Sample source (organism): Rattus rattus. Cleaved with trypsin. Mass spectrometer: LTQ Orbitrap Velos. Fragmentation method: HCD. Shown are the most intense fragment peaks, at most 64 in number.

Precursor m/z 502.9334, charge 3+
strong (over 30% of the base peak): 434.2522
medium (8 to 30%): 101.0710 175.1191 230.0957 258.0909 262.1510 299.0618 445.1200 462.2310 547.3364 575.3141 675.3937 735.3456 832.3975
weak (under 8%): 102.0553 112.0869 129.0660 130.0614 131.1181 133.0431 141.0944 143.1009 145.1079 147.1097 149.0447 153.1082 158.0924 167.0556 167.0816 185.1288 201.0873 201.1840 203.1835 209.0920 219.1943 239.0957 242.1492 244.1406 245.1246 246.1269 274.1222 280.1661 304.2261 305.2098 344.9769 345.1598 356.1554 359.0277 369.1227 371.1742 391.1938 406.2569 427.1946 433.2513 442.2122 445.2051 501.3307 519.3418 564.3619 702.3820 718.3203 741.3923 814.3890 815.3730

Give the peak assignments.
101.0710 immonium Q; 102.0553 immonium E; 112.0869 immonium R-NH3; 133.0431 immonium C(cam); 158.0924 y(1)-NH3; 175.1191 y(1); 185.1288 internal LA; 201.0873 internal AE; 230.0957 internal PC[+57.0215]-CO; 242.1492 internal IQ; 244.1406 y(2)-H2O; 245.1246 y(2)-NH3; 246.1269 internal C[+57.0215]L-CO; 258.0909 internal PC[+57.0215]; 262.1510 y(2); 274.1222 internal C[+57.0215]L; 305.2098 cleaved tag; 345.1598 internal C[+57.0215]LA; 371.1742 internal PC[+57.0215]L; 391.1938 y(3); 406.2569 a(1); 434.2522 b(1); 442.2122 internal PC[+57.0215]LA; 445.2051 y(4)-NH3; 462.2310 y(4); 519.3418 a(2); 547.3364 b(2); 575.3141 y(5); 675.3937 b(3); 718.3203 y(6)-NH3; 735.3456 y(6); 814.3890 y(7)-H2O; 815.3730 y(7)-NH3; 832.3975 y(7)

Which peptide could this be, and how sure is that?
- [+304.2054]-EIQPC[+57.0215]LAESR, probability 99%

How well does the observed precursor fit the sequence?
The m/z calculates to 502.9344, so the error is -2.1 ppm.